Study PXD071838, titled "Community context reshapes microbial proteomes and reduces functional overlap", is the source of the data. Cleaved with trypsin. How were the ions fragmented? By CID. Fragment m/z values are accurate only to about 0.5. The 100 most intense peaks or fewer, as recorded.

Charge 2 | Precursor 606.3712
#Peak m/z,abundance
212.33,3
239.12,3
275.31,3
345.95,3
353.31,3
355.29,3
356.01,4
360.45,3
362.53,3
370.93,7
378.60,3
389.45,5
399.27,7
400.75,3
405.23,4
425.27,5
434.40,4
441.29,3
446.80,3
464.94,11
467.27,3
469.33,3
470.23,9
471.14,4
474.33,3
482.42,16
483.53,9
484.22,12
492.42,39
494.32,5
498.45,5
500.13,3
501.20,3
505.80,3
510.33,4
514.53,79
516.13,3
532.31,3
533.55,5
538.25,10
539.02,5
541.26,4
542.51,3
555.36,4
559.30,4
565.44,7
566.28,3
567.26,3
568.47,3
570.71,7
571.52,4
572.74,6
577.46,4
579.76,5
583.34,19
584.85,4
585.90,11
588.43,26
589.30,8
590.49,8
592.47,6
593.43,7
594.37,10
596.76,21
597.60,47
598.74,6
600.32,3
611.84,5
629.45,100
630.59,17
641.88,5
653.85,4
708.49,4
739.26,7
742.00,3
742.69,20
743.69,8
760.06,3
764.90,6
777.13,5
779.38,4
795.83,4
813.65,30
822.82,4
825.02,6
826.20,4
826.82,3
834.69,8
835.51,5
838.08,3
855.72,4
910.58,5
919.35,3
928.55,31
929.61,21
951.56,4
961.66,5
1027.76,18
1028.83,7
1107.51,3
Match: ALVDALPASVKK, 0.99
Molecular formula: C55H98N14O16
Calculated monoisotopic mass: 1210.7285 Da
Error: -0.6 ppm
Protein match: Pyruvate:ferredoxin oxidoreductase (SAMN02745229_01393, A0A1M5XY24)
Position in protein: 312-323
Protein's organism: Butyrivibrio fibrisolvens
Neutral mass: 1210.728 Da
Order not shown by the fragments: A1-L2, A8-V10
Annotation:
- y2, 275.31
- y5, 532.31
- y6, 629.45
- y7, 742.69
- y8, 813.65
- y9, 928.55
- y9^2, 464.94
- y10, 1027.76
- y10^2, 514.53
- b4, 399.27
- b5, 470.23
- b6, 583.34
- y9-18, 910.58
- b6-18, 565.44
- precursor-18^2, 597.60
- b6-18 isotope, 566.28
- y6 isotope, 630.59
- y7 isotope, 743.69
- y9 isotope, 929.61
- y10 isotope, 1028.83